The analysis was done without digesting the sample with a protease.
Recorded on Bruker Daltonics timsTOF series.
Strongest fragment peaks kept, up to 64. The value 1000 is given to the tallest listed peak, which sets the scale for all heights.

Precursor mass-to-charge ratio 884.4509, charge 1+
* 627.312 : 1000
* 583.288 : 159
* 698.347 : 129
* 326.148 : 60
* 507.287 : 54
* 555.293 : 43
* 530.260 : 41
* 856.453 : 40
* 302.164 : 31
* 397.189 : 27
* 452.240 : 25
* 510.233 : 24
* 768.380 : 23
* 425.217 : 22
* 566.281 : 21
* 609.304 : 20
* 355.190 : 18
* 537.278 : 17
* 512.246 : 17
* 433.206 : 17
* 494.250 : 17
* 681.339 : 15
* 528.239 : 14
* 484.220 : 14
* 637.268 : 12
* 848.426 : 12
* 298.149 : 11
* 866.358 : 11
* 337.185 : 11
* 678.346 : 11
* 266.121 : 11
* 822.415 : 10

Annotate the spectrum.
| m/z | ion |
|---|---|
| 302.164 | y(3) |
| 433.206 | y(4) |
| 530.260 | y(5) |
| 627.312 | y(6) |
| 698.347 | y(7) |
| 355.190 | b(4) |
| 452.240 | b(5) |
| 583.288 | b(6) |
| 512.246 | y(5)-H2O |
| 609.304 | y(6)-H2O |
| 337.185 | b(4)-H2O |
| 555.293 | a(6) |
| 326.148 | int. PPM |
| 397.189 | int. APPM |
| 510.233 | int. PPMPS |

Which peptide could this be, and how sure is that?
1. VSAPPMPSV [98%]

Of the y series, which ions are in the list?
y3, y4, y5, y6 and y7.

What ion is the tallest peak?
The peak at m/z 627.312 belongs to y(6), i.e. the last 6 residues (PPMPSV), charge 1+.

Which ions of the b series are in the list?
b4, b5 and b6.

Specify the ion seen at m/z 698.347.
The annotation at m/z 698.347 is y(7), which stands for the last 7 residues (APPMPSV), charge 1+.